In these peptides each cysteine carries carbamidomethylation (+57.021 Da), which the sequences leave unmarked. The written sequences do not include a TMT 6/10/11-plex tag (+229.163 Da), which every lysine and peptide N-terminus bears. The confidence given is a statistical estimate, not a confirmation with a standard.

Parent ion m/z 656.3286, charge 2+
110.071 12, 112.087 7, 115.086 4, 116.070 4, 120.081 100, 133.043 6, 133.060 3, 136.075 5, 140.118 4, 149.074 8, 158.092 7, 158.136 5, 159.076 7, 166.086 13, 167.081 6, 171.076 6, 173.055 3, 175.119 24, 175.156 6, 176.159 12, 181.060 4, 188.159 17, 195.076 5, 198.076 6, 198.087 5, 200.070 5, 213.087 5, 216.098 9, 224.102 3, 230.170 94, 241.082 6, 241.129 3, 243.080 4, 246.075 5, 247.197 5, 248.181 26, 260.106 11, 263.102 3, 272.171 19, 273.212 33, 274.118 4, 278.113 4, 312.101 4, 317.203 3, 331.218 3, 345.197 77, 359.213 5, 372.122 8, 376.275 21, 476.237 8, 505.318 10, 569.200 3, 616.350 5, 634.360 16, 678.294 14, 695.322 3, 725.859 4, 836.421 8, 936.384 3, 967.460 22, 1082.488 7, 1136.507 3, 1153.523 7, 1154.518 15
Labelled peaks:
376.275: y1+ +K
505.318: y2+ +E
634.360: y3+ +E
836.421: y5+ +DS
967.460: y6+ +M
345.197: b1+ +D
476.237: b2+ +M
678.294: b4+ +DS
936.384: b6+ +EE
616.350: y3-H2O+
317.203: a1+
230.170: cleaved tag
Best match: DMDSEEK
Match confidence: high
Mods: only the fixed ones; Elemental formula: C48[13C]8H92N10[15N]2O21S; Calculated mass: 1310.6430 Da; Bond coverage: 5 of 6; Protein match: Ras association domain-containing protein 9 (RASSF9, O75901); Precursor neutral mass: 1310.643 Da; Residues the ladder does not order: D3-S4

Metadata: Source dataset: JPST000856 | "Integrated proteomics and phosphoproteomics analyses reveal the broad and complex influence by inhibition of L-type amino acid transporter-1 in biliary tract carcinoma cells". The sample was prepared from Homo sapiens. Sample details: strain: KKU-100; material: biliary tract cancer cells; extract: whole proteome. Digested with trypsin. The experiment used Q Exactive as its mass spectrometer.